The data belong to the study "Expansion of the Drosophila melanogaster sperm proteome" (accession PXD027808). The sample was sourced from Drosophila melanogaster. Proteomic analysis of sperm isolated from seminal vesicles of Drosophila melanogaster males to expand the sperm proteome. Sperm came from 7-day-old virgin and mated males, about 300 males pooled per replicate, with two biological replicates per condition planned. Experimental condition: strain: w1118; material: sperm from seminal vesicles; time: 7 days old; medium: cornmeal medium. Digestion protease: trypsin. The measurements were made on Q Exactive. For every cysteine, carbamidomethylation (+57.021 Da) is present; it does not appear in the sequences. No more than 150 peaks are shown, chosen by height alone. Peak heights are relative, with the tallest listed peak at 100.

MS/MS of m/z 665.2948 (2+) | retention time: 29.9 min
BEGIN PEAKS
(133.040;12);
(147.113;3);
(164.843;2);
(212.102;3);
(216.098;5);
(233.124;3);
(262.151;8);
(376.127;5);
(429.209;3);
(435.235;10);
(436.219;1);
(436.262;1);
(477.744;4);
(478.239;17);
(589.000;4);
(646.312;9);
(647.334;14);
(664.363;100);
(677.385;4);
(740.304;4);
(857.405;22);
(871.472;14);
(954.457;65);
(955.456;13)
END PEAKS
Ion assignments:
262.151: y2
646.312: y6
857.405: y8
429.209: y8 2+
954.457: y9
477.744: y9 2+
216.098: b2
376.127: b3
212.102: int(PN)
955.456: y9 M+1
Candidates: {"TNCPPNPATDSR": "fairly high"}
Share of listed intensity explained: 42%; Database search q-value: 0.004; Observed mass: 1328.575 Da; Residues the ladder does not order: T1-N2, P5-N6, P7-D10, S11-R12